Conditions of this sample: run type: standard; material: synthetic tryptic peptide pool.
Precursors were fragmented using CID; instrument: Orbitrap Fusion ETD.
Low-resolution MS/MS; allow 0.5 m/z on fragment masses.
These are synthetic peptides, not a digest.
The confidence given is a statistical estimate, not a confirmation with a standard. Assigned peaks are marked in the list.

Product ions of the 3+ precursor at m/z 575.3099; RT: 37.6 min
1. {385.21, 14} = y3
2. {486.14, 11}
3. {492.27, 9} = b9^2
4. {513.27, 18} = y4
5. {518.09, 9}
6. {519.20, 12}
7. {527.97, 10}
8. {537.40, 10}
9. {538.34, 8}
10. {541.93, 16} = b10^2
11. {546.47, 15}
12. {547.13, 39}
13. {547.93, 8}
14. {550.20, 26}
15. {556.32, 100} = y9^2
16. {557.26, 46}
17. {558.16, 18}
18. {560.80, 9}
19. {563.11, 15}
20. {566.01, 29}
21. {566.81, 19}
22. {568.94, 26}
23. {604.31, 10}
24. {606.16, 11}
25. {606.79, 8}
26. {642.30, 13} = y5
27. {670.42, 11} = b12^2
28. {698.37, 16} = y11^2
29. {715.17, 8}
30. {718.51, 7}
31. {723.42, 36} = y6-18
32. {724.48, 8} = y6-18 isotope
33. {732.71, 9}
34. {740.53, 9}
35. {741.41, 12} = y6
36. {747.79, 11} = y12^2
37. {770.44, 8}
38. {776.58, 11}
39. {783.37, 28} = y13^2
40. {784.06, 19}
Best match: SAAVFHLEQVEQPLR
Est. probability: 0.99
Modifications: none | Formula: C77H122N22O23 | Mass error: +1.5 ppm | Cleavages seen: 8 of 14 | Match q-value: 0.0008 | Peptide ends: one end was not made by the enzyme | Order not shown by the fragments: S1-A2, F5-H6, L7-Q9, P13-R15